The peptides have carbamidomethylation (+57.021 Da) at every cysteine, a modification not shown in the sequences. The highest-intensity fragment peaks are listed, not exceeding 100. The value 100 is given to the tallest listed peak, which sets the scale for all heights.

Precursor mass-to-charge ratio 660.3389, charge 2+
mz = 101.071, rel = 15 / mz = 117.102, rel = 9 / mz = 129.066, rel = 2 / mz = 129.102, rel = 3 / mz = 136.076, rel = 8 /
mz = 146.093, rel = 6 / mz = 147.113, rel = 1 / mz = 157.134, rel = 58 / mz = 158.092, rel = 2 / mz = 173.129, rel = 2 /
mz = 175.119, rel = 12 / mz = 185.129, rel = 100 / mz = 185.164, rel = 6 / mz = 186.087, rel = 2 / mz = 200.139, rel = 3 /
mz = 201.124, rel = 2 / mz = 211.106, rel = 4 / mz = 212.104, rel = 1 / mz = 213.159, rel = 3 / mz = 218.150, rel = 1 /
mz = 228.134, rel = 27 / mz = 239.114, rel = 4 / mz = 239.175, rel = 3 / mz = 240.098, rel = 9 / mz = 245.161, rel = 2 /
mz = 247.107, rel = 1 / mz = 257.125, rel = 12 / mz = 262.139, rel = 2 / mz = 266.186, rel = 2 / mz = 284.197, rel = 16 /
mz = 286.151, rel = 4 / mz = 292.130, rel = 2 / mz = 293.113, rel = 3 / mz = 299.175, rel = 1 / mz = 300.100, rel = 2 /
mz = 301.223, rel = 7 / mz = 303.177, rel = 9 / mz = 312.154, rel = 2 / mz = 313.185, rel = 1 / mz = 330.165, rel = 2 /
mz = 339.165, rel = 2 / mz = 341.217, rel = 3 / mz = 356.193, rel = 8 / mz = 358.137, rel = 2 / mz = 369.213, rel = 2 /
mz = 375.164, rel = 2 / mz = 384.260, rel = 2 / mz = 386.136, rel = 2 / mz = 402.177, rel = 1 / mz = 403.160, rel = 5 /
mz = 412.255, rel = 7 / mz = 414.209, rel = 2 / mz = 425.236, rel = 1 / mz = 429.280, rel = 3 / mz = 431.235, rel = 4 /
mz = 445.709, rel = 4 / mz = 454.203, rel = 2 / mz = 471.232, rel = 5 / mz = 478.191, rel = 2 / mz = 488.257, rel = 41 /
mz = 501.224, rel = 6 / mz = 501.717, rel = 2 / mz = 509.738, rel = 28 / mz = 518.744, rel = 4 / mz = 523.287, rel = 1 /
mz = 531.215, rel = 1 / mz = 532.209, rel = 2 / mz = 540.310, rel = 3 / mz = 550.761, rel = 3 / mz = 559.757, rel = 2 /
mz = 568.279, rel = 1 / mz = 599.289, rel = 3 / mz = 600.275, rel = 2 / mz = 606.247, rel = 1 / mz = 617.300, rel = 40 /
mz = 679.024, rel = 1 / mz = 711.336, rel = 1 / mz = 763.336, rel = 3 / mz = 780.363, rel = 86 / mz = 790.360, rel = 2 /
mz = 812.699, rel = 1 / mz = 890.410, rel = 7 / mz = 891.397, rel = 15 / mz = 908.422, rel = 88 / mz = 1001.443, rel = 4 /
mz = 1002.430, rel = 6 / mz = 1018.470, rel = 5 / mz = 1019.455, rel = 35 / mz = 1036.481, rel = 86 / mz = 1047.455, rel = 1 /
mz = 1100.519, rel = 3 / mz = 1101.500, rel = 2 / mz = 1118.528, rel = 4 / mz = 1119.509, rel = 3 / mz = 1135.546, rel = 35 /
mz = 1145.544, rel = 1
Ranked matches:
* ALVQQYEGQQR, 99%
Elemental formula: C56H90N18O19; Precursor mass error: +0.2 ppm; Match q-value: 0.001; Protein match: Dixin (DIXDC1, Q155Q3); Position in protein: 200-210; Protein's organism: Homo sapiens
Fragment matches: y1 (175.119), y2 (303.177), y3 (431.235), y4 (488.257), y5 (617.300), y6 (780.363), y7 (908.422), y8 (1036.481), y8++ (518.744), y9 (1135.546), y9++ (568.279), b2 (185.129), b3 (284.197), b4 (412.255), b5 (540.310), y1-NH3 (158.092), y2-NH3 (286.151), y3-NH3 (414.209), y4-NH3 (471.232), y5-H2O (599.289), y5-NH3 (600.275), y6-NH3 (763.336), y7-H2O (890.410), y7-NH3 (891.397), y7-H2O++ (445.709), y8-H2O (1018.470), y8-NH3 (1019.455), y8-H2O++ (509.738), y9-NH3 (1118.528), b3-H2O (266.186), b5-NH3 (523.287), a2 (157.134), a4 (384.260), int LV-CO (185.164), int GQ (186.087), int VQ-CO (200.139), int LV (213.159), int VQ (228.134), int QQ (257.125), int QY (292.130), int YE (293.113), int LVQ (341.217), int VQQ (356.193), int QYEG (478.191), Imm-Q (101.071), Imm-Y (136.076)

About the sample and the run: The analysed material came from Homo sapiens. Recorded for this sample: strain: HEK293T; material: cells, anti-FLAG immunoprecipitate (DVL3 gel band); genotype: FLAG-DVL3 overexpression; treatment: Aurora A co-expression; extract: unenriched digest. Digested with trypsin. Mass spectrometer: LTQ Orbitrap Elite. Fragmentation method: HCD.